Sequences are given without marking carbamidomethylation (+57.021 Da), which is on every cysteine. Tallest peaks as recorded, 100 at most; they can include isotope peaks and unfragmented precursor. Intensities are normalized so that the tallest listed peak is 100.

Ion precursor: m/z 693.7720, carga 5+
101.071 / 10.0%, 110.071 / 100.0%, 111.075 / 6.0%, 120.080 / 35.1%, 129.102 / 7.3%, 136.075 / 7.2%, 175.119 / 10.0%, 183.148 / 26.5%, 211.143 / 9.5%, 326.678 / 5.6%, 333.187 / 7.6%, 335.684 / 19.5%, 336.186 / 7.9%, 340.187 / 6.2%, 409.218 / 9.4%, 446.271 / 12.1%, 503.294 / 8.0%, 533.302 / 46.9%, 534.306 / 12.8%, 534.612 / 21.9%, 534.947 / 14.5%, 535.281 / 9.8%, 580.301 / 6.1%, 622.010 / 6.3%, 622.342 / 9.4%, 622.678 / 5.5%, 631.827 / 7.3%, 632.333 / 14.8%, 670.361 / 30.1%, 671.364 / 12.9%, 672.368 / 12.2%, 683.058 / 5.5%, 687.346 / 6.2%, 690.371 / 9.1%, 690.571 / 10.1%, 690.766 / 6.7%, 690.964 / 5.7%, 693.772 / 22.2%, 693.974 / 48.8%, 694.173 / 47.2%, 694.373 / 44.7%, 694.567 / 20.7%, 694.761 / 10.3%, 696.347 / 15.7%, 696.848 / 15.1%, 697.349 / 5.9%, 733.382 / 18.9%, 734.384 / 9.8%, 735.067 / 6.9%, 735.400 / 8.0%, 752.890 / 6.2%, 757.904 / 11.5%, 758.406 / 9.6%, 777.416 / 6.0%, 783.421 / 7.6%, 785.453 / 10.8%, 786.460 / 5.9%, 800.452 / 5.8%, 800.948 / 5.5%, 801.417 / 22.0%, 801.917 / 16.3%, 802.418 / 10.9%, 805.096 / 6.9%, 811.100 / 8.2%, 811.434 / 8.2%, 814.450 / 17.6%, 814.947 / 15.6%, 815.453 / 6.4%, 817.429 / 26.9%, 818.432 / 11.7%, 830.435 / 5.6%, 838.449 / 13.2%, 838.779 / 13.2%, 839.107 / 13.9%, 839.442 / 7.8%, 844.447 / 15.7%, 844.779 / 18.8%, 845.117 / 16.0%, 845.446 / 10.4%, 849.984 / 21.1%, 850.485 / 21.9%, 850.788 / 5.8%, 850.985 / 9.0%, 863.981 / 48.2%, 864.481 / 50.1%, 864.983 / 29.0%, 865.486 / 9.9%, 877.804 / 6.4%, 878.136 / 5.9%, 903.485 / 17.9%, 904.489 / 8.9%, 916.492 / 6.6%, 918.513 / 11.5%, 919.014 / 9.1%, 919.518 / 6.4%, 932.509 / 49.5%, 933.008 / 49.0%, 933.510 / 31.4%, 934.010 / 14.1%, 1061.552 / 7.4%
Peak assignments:
- imm(Q), 101.071
- imm(H), 110.071
- imm(H) M+1, 111.075
- imm(F), 120.080
- y1, 175.119
- internal PL-CO, 183.148
- internal PL, 211.143
- y6-H2O++, 326.678
- y3, 333.187
- y6++, 335.684
- y6++ M+1, 336.186
- internal PIE, 340.187
- y7++, 409.218
- y4, 446.271
- y5, 533.302
- y5 M+1, 534.306
- y15+++, 534.612
- y15+++ M+1, 534.947
- y15+++ M+2, 535.281
- y16+++, 580.301
- b16+++, 622.010
- b16+++ M+1, 622.342
- b16+++ M+2, 622.678
- y12++, 631.827
- y6, 670.361
- y6 M+1, 671.364
- y13-H2O++, 687.346
- precursor-NH3^5, 690.371
- precursor-NH3^5 M+1, 690.571
- precursor-NH3^5 M+2, 690.766
- precursor-NH3^5 M+3, 690.964
- precursor^5, 693.772
- precursor^5 M+1, 693.974
- precursor^5 M+2, 694.173
- precursor^5 M+3, 694.373
- y13++, 696.347
- y13++ M+1, 696.848
- y13++ M+2, 697.349
- b19+++, 735.067
- b19+++ M+1, 735.400
- y14++, 752.890
- b13++, 757.904
- b13++ M+1, 758.406
- y15++, 801.417
- y15++ M+1, 801.917
- y15++ M+2, 802.418
- b14++, 814.450
- b14++ M+1, 814.947
- b14++ M+2, 815.453
- y7, 817.429
- y7 M+1, 818.432
- b15++, 863.981
- b15++ M+1, 864.481
- b15++ M+2, 864.983
- b15++ M+3, 865.486
- y8, 916.492
- b16++, 932.509
- b16++ M+1, 933.008
- b16++ M+2, 933.510
- b16++ M+3, 934.010
Rank 1: RLNSVQSSERPLFLVHPIEGSTTVFHSLASR
Conf.: near certain, 99%
Calculated monoisotopic mass: 3463.8324 Da
Precursor error: -2.5 ppm
Protein's organism: Homo sapiens
Neutral mass: 3463.824 Da
Order not fixed by the main ion series: R1-F13, G20-T23, A29-S30

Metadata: Sample from Homo sapiens. Conditions of this sample: run type: fraction series; strain: HCCLM3; material: cells; health: hepatocellular carcinoma; method: Q Exactive, data-dependent LC-MS/MS. MS/MS fragmentation: HCD.